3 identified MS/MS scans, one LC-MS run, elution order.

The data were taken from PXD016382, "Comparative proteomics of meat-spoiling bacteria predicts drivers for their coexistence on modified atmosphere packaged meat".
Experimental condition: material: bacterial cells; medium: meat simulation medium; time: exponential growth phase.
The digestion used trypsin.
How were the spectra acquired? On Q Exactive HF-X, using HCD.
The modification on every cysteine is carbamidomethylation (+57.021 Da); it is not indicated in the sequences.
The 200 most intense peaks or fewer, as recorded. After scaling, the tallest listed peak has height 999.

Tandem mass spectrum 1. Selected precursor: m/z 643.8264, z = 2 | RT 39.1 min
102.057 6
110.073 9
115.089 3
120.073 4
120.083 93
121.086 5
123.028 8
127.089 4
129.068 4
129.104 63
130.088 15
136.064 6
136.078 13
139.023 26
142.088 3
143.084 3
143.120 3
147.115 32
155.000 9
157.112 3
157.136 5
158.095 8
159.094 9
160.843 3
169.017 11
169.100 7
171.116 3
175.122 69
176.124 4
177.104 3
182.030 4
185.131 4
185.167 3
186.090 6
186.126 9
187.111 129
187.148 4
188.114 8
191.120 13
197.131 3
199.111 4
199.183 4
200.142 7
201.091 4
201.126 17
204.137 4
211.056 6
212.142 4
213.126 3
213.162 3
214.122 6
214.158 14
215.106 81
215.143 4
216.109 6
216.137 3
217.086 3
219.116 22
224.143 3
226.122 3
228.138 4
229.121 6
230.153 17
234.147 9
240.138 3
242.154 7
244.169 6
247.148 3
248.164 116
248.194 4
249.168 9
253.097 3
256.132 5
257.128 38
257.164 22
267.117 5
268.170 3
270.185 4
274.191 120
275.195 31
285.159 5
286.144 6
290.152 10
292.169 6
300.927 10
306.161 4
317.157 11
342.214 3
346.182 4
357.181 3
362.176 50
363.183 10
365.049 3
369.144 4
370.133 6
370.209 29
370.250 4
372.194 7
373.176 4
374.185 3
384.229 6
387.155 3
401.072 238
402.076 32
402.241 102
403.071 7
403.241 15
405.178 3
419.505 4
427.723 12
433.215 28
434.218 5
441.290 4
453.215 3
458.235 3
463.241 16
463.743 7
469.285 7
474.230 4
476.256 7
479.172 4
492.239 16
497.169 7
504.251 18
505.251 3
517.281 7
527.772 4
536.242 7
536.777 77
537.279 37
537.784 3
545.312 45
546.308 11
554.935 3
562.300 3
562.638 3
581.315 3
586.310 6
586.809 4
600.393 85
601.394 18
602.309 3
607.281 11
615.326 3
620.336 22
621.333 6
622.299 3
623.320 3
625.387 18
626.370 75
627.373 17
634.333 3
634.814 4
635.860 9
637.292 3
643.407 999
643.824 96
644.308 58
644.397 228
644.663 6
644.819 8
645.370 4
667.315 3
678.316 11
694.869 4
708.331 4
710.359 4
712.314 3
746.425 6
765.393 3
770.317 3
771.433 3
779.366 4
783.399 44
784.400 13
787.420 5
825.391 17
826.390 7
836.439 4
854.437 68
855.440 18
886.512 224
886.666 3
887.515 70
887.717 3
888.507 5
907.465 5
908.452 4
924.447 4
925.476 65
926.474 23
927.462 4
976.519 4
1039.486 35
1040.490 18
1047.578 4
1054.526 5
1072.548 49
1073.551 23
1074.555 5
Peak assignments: 147.115 y1, 248.164 y2, 492.239 y4, 620.336 y5, 783.399 y6, 854.437 y7, 427.723 y7(2+), 925.476 y8, 463.241 y8(2+), 1072.548 y9, 536.777 y9(2+), 586.310 y10(2+), 215.106 b2, 362.176 b3, 433.215 b4, 504.251 b5, 667.315 b6, 1039.486 b9, 129.104 y1-H2O, 130.088 y1-NH3, 230.153 y2-H2O, 474.230 y4-H2O, 765.393 y6-H2O, 907.465 y8-H2O, 908.452 y8-NH3, 1054.526 y9-H2O, 527.772 y9-H2O(2+), 187.111 a2, 476.256 a5, 643.824 precursor(2+), 290.152 internal FAA, 373.176 internal KED, 536.242 internal YKED, 102.057 imm E, 120.083 imm F, 136.078 imm Y, 121.086 imm F iso1, 188.114 a2 iso1, 216.109 b2 iso1, 249.168 y2 iso1, 434.218 b4 iso1, 463.743 y8(2+) iso1, 505.251 b5 iso1, 537.279 y9(2+) iso1, 537.784 y9(2+) iso2, 586.809 y10(2+) iso1, 784.400 y6 iso1, 855.440 y7 iso1, 926.474 y8 iso1, 1040.490 b9 iso1, 1073.551 y9 iso1, 1074.555 y9 iso2
Leading candidate: DVFAAYKEDTK, probability 0.99

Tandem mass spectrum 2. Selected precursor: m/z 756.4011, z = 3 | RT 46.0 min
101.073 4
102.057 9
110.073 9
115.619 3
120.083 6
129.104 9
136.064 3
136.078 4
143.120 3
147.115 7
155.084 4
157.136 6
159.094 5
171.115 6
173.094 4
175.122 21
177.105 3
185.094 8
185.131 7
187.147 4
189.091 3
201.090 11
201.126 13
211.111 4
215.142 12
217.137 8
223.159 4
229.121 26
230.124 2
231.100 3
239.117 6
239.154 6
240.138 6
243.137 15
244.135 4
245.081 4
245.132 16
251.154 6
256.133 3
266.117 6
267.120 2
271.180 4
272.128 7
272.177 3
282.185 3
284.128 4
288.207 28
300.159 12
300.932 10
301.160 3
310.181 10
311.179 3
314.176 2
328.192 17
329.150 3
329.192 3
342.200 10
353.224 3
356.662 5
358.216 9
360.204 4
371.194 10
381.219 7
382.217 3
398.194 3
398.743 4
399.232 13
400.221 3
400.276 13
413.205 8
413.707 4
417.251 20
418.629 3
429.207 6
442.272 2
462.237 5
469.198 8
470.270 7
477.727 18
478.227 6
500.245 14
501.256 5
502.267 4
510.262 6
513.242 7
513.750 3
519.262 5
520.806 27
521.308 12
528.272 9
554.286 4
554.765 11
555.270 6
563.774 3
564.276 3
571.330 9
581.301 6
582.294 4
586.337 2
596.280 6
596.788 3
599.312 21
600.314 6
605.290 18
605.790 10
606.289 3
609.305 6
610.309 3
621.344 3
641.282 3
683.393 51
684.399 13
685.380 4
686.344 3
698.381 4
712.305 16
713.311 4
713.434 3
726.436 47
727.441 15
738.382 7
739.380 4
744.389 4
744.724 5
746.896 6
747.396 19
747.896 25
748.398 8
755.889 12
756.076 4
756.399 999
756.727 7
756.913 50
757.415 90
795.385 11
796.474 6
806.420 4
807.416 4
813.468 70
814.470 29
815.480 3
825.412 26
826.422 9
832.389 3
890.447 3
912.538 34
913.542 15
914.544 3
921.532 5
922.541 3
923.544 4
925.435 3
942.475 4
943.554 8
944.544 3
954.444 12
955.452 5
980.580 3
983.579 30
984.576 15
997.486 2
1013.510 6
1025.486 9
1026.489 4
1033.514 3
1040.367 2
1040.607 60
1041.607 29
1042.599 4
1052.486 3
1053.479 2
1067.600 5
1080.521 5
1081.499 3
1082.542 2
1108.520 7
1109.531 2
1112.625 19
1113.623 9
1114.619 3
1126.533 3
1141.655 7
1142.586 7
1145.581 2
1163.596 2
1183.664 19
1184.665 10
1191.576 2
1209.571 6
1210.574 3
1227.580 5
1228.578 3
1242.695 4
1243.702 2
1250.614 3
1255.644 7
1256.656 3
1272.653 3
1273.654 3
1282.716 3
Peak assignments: 175.122 y1, 272.177 y2, 400.276 y3, 586.337 y5, 683.393 y6, 342.200 y6(2+), 796.474 y7, 398.743 y7(2+), 943.554 y8, 1040.607 y9, 520.806 y9(2+), 1141.655 y10, 571.330 y10(2+), 1242.695 y11, 251.154 b2, 398.194 b3, 641.282 b5, 356.662 b6(2+), 825.412 b7, 413.205 b7(2+), 954.444 b8, 477.727 b8(2+), 1025.486 b9, 513.242 b9(2+), 1126.533 b10, 563.774 b10(2+), 1227.580 b11, 890.447 b8-CH4SO, 1108.520 b10-H2O, 554.765 b10-H2O(2+), 1209.571 b11-H2O, 605.290 b11-H2O(2+), 223.159 a2, 997.486 a9, 756.399 precursor(3+), 282.185 internal LPA, 284.128 internal PAD, 300.159 internal TTP, 314.176 internal EAL, 358.216 internal PFL, 102.057 imm E, 110.073 imm H, 120.083 imm F, 301.160 internal TTP iso1, 413.707 b7(2+) iso1, 478.227 b8(2+) iso1, 521.308 y9(2+) iso1, 555.270 b10-H2O(2+) iso1, 564.276 b10(2+) iso1, 605.790 b11-H2O(2+) iso1, 606.289 b11-H2O(2+) iso2, 684.399 y6 iso1, 756.727 precursor(3+) iso1, 826.422 b7 iso1, 955.452 b8 iso1, 1026.489 b9 iso1, 1041.607 y9 iso1, 1109.531 b10-H2O iso1, 1210.574 b11-H2O iso1, 1228.578 b11 iso1, 1243.702 y11 iso1
Leading candidate: HLM(ox)NEALEATTPFLPADKPR, probability 0.99
Likely interfering peptide: EVVAEAVSPAAAAAVR [z=2] - 229.121 b2, 328.192 b3, 399.232 b4, 528.272 b5, 599.312 b6, 698.381 b7, 726.436 y8, 813.468 y9, 912.538 y10, 983.579 y11, 1112.625 y12, 1183.664 y13

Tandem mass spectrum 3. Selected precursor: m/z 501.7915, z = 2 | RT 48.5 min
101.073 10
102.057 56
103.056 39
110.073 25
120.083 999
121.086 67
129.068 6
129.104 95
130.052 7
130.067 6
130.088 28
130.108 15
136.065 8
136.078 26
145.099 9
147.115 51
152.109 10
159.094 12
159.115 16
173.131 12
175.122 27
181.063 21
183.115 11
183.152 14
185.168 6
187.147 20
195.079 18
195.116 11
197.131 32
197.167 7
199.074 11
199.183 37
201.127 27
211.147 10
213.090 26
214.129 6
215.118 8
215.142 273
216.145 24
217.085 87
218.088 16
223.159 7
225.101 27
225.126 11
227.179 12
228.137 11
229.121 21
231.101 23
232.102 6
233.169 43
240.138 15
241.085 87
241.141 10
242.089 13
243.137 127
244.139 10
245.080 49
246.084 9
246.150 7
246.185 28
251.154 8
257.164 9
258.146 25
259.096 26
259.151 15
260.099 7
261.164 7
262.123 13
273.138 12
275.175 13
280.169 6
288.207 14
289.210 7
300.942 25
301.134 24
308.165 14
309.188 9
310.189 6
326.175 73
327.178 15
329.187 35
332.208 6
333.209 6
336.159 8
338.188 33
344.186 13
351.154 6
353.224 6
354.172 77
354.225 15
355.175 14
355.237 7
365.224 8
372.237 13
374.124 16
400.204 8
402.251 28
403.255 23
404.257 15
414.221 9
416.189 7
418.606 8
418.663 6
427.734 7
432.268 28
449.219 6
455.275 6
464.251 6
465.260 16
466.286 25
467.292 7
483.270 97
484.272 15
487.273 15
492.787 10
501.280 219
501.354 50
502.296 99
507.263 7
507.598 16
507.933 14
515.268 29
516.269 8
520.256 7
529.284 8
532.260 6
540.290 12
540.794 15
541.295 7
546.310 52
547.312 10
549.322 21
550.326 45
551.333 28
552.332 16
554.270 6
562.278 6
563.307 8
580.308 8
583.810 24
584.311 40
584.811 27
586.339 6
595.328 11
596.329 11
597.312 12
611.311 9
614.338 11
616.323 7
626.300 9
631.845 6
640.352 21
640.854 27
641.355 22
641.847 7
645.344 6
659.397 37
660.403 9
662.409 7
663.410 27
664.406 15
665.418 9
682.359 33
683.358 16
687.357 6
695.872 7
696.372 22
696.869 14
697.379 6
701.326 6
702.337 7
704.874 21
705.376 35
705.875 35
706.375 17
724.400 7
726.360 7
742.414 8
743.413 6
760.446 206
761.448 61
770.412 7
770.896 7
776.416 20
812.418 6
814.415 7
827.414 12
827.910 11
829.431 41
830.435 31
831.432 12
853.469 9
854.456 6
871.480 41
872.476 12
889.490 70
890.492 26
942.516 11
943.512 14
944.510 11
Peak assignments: 147.115 y1, 246.185 y2, 432.268 y3, 546.310 y4, 659.397 y5, 760.446 y6, 889.490 y7, 243.137 b2, 344.186 b3, 129.104 y1-H2O, 130.088 y1-NH3, 529.284 y4-NH3, 871.480 y7-H2O, 225.126 b2-H2O, 326.175 b3-H2O, 215.142 a2, 492.787 precursor-H2O(2+), 329.187 internal TLN, 400.204 internal NWV, 414.221 internal LNW, 515.268 internal TLNW, 102.057 imm E, 159.094 imm W, 216.145 a2 iso1, 244.139 b2 iso1, 327.178 b3-H2O iso1, 516.269 internal TLNW iso1, 547.312 y4 iso1, 660.403 y5 iso1, 761.448 y6 iso1, 872.476 y7-H2O iso1, 890.492 y7 iso1
Leading candidate: LETLNWVK, probability 0.99